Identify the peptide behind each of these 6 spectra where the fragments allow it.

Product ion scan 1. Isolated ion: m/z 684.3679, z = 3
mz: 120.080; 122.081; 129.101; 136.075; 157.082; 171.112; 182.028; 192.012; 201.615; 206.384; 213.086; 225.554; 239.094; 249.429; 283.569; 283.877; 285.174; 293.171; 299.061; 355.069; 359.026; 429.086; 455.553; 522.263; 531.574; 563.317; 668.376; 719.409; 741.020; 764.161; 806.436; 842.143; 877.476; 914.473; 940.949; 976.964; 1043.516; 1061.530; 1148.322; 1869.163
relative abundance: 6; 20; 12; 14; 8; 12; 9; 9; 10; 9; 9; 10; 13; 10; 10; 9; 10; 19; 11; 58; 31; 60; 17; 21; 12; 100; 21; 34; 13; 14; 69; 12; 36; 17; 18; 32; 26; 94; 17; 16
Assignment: VPGMGLIYTELASGVPATFK (90%)
Fragment assignments: {"y(5)": 563.317, "y(7)": 719.409, "y(8)": 806.436, "y(9)": 877.476, "b(7)": 668.376, "b(10)": 1061.530, "y(1)-H2O": 129.101, "b(9)-H2O": 914.473, "b(10)-H2O": 1043.516, "int. GL": 171.112, "F immonium": 120.080, "Y immonium": 136.075}

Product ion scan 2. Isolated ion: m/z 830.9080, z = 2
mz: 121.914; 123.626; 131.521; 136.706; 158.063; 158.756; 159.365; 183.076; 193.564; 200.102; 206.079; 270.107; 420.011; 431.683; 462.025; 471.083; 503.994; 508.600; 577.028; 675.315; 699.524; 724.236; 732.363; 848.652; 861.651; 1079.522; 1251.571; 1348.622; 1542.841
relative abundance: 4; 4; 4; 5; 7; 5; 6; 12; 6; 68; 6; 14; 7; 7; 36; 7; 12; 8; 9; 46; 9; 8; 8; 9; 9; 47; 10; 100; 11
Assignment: AQLPGDPSYIDEVEK (90%)
Fragment assignments: {"y(9)": 1079.522, "y(11)": 1251.571, "y(12)": 1348.622, "b(2)": 200.102, "b(2)-NH3": 183.076, "int. PGD": 270.107}

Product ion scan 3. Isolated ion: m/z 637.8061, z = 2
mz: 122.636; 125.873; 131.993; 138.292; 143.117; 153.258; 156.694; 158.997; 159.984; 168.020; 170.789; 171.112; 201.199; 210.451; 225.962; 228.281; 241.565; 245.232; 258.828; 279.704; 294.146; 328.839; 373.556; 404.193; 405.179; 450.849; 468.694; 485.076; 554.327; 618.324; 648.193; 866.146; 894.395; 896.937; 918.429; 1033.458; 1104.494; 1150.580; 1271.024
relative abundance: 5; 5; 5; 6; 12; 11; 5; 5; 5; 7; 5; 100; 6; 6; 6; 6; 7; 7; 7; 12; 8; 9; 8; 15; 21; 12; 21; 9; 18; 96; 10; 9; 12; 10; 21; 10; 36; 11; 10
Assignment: VAADGNEPVQM(ox)K (90%)
Fragment assignments: {"y(2)": 294.146, "y(5)": 618.324, "y(8)": 918.429, "y(9)": 1033.458, "y(10)": 1104.494, "b(2)": 171.112, "y(3)-H2O": 404.193, "y(3)-NH3": 405.179, "y(5)-CH4SO": 554.327, "a(2)": 143.117}

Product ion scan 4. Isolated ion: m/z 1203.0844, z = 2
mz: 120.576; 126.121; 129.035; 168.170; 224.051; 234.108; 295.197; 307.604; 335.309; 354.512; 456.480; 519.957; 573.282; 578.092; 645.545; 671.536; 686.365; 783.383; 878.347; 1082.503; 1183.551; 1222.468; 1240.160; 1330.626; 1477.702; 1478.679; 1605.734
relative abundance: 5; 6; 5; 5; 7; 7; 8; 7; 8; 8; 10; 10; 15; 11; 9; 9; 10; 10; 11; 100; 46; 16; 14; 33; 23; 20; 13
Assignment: SSGDLLLNGAFFTPSGGAASSSYAK (90%)
Fragment assignments: {"y(12)": 1082.503, "y(13)": 1183.551, "y(14)": 1330.626, "y(15)": 1477.702, "y(17)": 1605.734, "b(6)": 573.282, "b(7)": 686.365, "b(8)-NH3": 783.383}

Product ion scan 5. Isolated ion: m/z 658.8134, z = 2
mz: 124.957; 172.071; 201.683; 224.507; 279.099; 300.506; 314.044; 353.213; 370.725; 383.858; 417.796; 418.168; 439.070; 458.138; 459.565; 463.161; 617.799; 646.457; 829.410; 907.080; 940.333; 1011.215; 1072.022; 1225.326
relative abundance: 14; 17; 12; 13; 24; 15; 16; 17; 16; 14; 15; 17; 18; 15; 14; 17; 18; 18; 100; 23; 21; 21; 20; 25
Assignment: NGSTQPNTPSSAR (60%); else none of these (40%)
Fragment assignments: {"y(8)": 829.410, "b(2)": 172.071}

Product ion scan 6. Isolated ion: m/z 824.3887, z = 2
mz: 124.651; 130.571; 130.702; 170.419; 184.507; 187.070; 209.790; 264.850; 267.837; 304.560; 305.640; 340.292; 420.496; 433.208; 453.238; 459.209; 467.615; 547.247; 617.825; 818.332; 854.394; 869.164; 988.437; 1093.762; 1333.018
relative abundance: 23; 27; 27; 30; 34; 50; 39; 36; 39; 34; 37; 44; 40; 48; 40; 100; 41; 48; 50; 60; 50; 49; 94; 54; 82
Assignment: DAVNFLAVFDYMDK (90%)
Fragment assignments: {"y(6)": 818.332, "y(8)": 988.437, "b(2)": 187.070, "b(5)": 547.247}

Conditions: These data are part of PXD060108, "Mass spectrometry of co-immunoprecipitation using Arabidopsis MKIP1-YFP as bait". The sample under study is from Arabidopsis thaliana. enzyme=trypsin. Instrument used: Q Exactive. The peak lists were processed by MaxQuant, which moves fragments of known charge to their 1+ m/z.